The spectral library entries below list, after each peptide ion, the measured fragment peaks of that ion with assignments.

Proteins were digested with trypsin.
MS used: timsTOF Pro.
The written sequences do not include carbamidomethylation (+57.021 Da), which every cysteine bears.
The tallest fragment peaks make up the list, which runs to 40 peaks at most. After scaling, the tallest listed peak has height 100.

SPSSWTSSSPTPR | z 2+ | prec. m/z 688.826
255.115[5], 272.122[4] (b3)
341.147[12] (b4-H2O), 470.264[6] (y4)
470.723[3], 487.240[3]
509.212[4], 509.748[3] (y9++)
517.241[18] (a5), 526.219[15]
545.232[11] (b5), 557.305[17] (y5)
584.273[4], 612.266[4]
628.272[11] (b6-H2O), 636.305[4] (y12-H2O++)
636.805[5] (y12-NH3++), 644.334[31] (y6)
645.308[23] (y12++), 646.287[6] (b6)
661.817[4], 668.301[4]
670.808[9], 671.318[9]
731.365[81] (y7), 788.386[4]
802.335[4] (b8-H2O), 805.363[7]
814.396[4] (y8-H2O), 832.415[100] (y8)
889.360[5] (b9-H2O), 907.377[4] (b9)
910.370[7], 947.418[5]
1018.498[29] (y9), 1105.527[25] (y10)
1192.562[22] (y11), 1358.630[16]
1376.589[19], 1376.642[90] (parent)
Probability correct: 0.99

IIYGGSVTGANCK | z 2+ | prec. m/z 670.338
227.177[5] (b2), 228.167[5]
286.133[4], 307.143[5] (y2)
391.110[4], 418.201[6]
419.281[6], 421.185[14] (y3)
434.137[5], 446.202[5]
448.265[5], 458.127[6]
466.711[5] (y10-H2O++), 478.296[5]
478.609[6], 548.241[4] (y11-H2O++)
549.242[35] (y5), 557.255[9] (y11++)
558.225[4], 600.893[6]
602.734[5], 613.792[5] (y12++)
614.305[4], 626.289[4]
632.276[16] (y6-H2O), 650.293[45] (y6)
662.227[5], 681.320[5]
688.270[13], 749.354[14] (y7)
763.330[5], 804.333[6]
836.409[12] (y8), 893.419[18] (y9)
902.265[4], 950.432[64] (y10)
1068.470[5], 1069.449[5]
1096.510[6], 1113.501[100] (y11)
Probability correct: 0.99